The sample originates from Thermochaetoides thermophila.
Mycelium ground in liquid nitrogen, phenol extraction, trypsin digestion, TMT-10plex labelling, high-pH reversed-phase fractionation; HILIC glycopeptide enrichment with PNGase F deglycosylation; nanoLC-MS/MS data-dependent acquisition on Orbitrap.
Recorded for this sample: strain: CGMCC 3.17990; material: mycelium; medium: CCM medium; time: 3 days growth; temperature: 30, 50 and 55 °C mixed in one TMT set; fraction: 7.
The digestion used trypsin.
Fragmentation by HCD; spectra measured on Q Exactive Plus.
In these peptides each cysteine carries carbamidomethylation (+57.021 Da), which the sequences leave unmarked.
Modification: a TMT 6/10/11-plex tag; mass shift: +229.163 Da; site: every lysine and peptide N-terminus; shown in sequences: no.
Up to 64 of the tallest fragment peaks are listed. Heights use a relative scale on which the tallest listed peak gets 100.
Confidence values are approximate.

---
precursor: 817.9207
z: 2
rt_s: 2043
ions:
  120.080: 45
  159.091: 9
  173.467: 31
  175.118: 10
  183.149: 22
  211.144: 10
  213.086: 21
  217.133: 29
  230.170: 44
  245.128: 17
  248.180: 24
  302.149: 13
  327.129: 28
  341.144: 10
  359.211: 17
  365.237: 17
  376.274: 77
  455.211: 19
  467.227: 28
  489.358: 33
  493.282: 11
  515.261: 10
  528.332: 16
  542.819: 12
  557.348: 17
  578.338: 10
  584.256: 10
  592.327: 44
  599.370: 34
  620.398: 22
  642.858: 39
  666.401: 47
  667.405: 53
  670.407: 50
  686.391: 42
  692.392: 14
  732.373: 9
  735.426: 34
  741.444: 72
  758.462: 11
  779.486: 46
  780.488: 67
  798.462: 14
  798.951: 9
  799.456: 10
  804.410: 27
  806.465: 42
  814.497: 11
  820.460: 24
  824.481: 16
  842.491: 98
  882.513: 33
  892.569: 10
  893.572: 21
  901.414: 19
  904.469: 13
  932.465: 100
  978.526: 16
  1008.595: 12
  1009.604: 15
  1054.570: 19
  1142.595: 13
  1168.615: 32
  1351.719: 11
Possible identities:
1) ANLAAATPDNPFGF	99%
PTMs: only the fixed ones
Explained intensity: 29%
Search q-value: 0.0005
Organism: Chaetomium thermophilum
Neutral mass: 1633.827 Da
Residues the ladder does not order: A1-L3, P8-D9, P11-F14
Marked peaks: 467.227 [y4+], 528.332 [b3+], 599.370 [b4+], 670.407 [b5+], 741.444 [b6+], 842.491 [b7+], 1054.570 [b9+], 1168.615 [b10+], 824.481 [b7-H2O+], 814.497 [a7+], 302.149 [internal PFG], 327.129 [internal PDN], 120.080 [imm F], 230.170 [tag ion]